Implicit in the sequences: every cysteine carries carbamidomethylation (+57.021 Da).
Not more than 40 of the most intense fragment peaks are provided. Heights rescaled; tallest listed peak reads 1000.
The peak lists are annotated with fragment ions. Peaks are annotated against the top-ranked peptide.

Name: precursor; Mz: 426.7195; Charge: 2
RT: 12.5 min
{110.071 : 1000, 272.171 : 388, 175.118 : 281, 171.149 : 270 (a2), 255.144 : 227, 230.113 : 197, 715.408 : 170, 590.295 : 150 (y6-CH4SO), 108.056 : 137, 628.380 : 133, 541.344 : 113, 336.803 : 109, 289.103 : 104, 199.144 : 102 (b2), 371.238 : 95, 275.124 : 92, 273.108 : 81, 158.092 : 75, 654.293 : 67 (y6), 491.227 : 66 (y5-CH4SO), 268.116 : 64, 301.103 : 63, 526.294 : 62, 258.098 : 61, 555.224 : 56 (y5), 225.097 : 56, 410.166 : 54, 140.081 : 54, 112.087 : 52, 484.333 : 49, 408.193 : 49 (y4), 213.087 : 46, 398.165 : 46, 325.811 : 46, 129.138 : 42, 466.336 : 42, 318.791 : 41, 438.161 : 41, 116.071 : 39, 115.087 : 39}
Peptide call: VVVM[Oxidation]GM[Oxidation]GK, probability 90%
Elemental formula: C35H65N9O11S2
Precursor error: -0.1 ppm
Share of listed intensity explained: 16%
Backbone bonds with an ion: 3 of 7
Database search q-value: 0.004
Measured neutral mass: 851.424 Da
Order taken from the database: G5-K8

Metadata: Peptides were produced with trypsin as the protease. Data were collected with HCD fragmentation on Q Exactive HF.